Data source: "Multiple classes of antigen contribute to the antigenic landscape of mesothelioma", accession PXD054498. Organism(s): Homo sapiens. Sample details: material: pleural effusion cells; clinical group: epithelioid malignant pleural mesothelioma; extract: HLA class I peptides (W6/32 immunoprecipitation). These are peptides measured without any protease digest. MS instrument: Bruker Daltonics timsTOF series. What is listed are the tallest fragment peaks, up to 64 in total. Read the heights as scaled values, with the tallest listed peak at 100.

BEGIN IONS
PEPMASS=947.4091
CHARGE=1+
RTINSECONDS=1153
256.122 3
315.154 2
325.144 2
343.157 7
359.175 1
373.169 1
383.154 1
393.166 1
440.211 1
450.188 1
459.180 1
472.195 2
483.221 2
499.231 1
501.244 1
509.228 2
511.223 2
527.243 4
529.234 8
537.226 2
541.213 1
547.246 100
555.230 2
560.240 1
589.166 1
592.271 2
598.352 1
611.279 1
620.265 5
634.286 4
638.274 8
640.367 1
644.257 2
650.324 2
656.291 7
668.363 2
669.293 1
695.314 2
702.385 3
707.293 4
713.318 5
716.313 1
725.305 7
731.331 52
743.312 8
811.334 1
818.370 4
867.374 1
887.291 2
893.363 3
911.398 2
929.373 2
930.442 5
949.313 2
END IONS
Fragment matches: 256.122 = int. PGT; 343.157 = int. SPGT; 383.154 = b4-H2O; 393.166 = y3; 440.211 = int. PSPGT; 450.188 = y4; 527.243 = a6; 529.234 = y5-H2O; 537.226 = b6-H2O; 547.246 = y5; 555.230 = b6; 634.286 = y6; 638.274 = b7-H2O; 656.291 = b7; 713.318 = y7-H2O; 725.305 = b8-H2O; 731.331 = y7; 743.312 = b8; 818.370 = y8; 929.373 = parent-H2O
What it could be:
1. ESPSPGTSW (99%)
Precursor error: -1.5 ppm
Intensity explained: 78%
Backbone bonds with an ion: 8 of 8